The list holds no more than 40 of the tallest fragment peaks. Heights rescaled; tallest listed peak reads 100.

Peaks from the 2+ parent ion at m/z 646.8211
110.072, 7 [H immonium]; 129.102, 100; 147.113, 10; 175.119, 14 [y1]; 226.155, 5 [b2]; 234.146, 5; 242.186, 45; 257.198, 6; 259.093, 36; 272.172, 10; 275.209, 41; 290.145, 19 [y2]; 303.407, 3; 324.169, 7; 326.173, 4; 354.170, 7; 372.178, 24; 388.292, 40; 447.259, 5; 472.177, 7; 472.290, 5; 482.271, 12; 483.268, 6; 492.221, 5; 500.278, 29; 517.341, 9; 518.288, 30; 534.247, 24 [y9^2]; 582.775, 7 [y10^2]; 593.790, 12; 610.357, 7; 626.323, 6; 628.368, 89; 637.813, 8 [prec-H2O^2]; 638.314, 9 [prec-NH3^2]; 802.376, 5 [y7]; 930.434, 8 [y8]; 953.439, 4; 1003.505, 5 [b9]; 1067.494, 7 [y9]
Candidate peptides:
1) KPHQQATPDDR (prob. 99%)
PTMs: none
Calculated mass: 1291.6269 Da
Intensity explained: 17%
From protein: Calcineurin-binding protein cabin-1 (CABIN1, Q9Y6J0)
Residues whose order the peaks leave open: Q5-D9

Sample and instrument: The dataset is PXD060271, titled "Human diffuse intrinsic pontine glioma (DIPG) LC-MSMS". The sample material stems from Homo sapiens. The sample: material: cells; extract: anti-Flag immunoprecipitation. Digestion of the proteins employed trypsin. Note that the data were acquired on Q Exactive HF with HCD fragmentation.